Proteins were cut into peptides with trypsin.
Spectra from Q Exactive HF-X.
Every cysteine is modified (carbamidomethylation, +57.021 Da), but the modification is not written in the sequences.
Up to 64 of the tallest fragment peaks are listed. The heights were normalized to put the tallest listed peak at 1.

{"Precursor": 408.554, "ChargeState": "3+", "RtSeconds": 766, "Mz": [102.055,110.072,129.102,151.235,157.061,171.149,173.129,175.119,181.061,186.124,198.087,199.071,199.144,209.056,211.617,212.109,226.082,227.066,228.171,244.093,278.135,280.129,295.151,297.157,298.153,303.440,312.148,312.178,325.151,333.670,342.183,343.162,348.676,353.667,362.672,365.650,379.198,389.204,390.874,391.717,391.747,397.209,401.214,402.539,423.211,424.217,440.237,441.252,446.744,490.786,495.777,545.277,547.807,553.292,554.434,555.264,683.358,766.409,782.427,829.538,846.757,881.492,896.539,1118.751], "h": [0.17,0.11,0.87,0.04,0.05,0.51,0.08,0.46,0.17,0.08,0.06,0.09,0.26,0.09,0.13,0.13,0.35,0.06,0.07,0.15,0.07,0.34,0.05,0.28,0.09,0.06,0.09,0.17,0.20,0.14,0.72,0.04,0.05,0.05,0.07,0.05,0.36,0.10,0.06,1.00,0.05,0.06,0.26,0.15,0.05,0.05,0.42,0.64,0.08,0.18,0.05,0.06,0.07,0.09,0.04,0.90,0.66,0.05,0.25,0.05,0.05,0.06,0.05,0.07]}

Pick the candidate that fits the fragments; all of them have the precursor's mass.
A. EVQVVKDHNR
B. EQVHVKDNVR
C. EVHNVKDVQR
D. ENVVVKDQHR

D; ENVVVKDQHR.

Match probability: 0.99
What each peak is: 391.717 -> y6++ | 555.264 -> y4 | 342.183 -> y5++ | 683.358 -> y5 | 441.252 -> y7++ | 171.149 -> int(VV-CO) | 175.119 -> y1 | 440.237 -> y3 | 226.082 -> b2-H2O | 199.144 -> int(VV) | 782.427 -> y6 | 325.151 -> b3-H2O | 490.786 -> y8++ | 102.055 -> a1 | 312.178 -> y2 | 244.093 -> b2 | 333.670 -> y5-NH3++ | 212.109 -> y3-NH3++ | 110.072 -> Imm-H | 547.807 -> y9++ | 278.135 -> y4++ | 228.171 -> int(VK) | 881.492 -> y7 | 227.066 -> b2-NH3 | 766.409 -> b7-H2O | 424.217 -> b4-H2O | 423.211 -> y3-NH3 | 295.151 -> y2-NH3 | 343.162 -> b3